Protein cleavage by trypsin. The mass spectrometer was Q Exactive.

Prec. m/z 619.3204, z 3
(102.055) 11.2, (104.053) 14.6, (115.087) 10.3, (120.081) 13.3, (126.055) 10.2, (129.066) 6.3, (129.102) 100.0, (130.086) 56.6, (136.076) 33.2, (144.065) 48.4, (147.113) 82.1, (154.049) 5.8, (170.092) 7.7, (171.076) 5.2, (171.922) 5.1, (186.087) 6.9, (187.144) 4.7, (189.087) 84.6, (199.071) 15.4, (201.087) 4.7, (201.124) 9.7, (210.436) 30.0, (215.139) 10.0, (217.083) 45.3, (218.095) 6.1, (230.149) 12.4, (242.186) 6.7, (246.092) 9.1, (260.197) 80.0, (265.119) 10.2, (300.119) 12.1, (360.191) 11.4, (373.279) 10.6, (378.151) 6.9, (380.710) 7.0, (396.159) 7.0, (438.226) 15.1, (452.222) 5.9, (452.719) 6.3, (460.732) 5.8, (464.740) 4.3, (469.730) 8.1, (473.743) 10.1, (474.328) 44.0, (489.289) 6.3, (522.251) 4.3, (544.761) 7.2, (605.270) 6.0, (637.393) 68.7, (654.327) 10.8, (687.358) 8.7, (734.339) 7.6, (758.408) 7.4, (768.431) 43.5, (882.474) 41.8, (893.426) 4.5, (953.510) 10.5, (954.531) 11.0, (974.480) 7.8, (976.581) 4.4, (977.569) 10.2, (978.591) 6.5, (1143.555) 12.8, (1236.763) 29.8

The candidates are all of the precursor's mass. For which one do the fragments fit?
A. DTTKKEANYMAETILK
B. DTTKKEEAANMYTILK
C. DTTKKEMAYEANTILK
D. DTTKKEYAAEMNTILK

DTTKKEEAANMYTILK, labeled B. Matched ions (b and y): 6 for A, 13 for B, 6 for C and 6 for D.

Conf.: high
Ion assignments: [(147.11, "y1"), (260.20, "y2"), (373.28, "y3"), (187.14, "y3++"), (474.33, "y4"), (637.39, "y5"), (768.43, "y6"), (882.47, "y7"), (953.51, "y8"), (217.08, "b2"), (452.22, "b8++"), (974.48, "b9"), (544.76, "b10++"), (129.10, "y1-H2O"), (130.09, "y1-NH3"), (242.19, "y2-H2O"), (199.07, "b2-H2O"), (300.12, "b3-H2O"), (189.09, "a2"), (186.09, "internal AN"), (201.09, "internal EA"), (215.14, "internal TI"), (218.10, "internal NM-CO"), (230.15, "internal TK"), (246.09, "internal NM"), (265.12, "internal YT"), (378.15, "internal MYT-H2O"), (396.16, "internal MYT"), (102.06, "E immonium"), (104.05, "M immonium"), (136.08, "Y immonium"), (452.72, "b8++ isotope")]